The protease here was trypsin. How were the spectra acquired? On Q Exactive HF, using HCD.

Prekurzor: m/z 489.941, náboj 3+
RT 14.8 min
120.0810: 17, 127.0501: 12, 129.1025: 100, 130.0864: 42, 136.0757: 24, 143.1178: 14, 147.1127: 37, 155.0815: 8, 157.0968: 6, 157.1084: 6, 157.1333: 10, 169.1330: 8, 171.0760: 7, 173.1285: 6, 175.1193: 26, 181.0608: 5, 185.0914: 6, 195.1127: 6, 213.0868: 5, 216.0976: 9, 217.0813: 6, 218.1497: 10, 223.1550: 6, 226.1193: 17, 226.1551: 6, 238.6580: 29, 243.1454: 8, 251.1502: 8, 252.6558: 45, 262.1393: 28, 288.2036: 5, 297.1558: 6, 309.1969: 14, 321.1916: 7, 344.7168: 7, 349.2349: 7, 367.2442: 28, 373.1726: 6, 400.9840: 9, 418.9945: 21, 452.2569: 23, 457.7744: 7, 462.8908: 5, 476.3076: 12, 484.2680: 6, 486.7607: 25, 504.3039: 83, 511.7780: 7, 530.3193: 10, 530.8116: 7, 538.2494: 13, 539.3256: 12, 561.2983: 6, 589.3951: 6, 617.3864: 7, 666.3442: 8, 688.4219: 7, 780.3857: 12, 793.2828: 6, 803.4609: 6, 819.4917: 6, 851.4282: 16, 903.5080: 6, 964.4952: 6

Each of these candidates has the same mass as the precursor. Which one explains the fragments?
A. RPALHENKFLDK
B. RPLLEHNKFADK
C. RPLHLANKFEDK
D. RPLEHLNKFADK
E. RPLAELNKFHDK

Choice C, RPLHLANKFEDK. Series b and y, matched ions: 2 for A, 3 for B, 13 for C, 4 for D and 3 for E.

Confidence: near certain
Annotation: 120.0810 = imm. F, 129.1025 = y1-H2O, 130.0864 = y1-NH3, 147.1127 = y1, 175.1193 = b3-H2O 2+, 223.1550 = int. LH-CO, 243.1454 = int. NK, 251.1502 = int. LH, 252.6558 = b4 2+, 262.1393 = y2, 309.1969 = b5 2+, 344.7168 = b6 2+, 349.2349 = b3-H2O, 367.2442 = b3, 373.1726 = y3-H2O, 476.3076 = a4, 484.2680 = precursor-NH3 3+, 504.3039 = b4, 530.3193 = b9-H2O 2+, 538.2494 = y4, 589.3951 = a5, 617.3864 = b5, 666.3442 = y5, 688.4219 = b6, 780.3857 = y6, 851.4282 = y7